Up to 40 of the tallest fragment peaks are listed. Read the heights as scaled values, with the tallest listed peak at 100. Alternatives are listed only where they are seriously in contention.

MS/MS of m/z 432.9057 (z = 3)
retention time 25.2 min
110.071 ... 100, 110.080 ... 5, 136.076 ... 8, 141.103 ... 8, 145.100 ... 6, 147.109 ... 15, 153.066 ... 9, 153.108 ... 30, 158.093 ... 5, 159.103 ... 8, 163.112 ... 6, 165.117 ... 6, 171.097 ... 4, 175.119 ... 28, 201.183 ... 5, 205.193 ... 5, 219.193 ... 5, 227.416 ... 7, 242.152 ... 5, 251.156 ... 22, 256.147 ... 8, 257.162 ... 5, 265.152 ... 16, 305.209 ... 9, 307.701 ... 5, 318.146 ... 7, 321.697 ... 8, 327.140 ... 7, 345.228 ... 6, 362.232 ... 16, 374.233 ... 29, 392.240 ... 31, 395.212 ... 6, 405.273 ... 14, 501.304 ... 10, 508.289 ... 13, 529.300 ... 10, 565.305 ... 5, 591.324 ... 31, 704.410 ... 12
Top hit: [iTRAQ8plex]-SHLM[Oxidation]YAVR (firm)
Mods: an iTRAQ 8-plex tag on the N-terminus and oxidation on M4; Elemental formula: C50[13C]7H93N16[15N]O15S; Calculated monoisotopic mass: 1295.6963 Da; Precursor error: -0.8 ppm; Neutral mass: 1295.695 Da; Stretches of unproven order: A6-V7
Explained peaks:
ion	m/z
imm. H	110.071
y5-CH4SO	591.324
b1	392.240
y1	175.119
b2++	265.152
y4	508.289
y6-CH4SO	704.410
a2	501.304
b2	529.300
tag ion	305.209
b3++	321.697
imm. Y	136.076
b2-H2O++	256.147
b4++	395.212
y3	345.228
y1-NH3	158.093
y2-NH3	257.162

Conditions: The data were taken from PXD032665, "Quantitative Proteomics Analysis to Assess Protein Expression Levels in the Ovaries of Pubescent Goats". This one is from Capra hircus. Protein cleavage by trypsin. Data acquired on Q Exactive HF.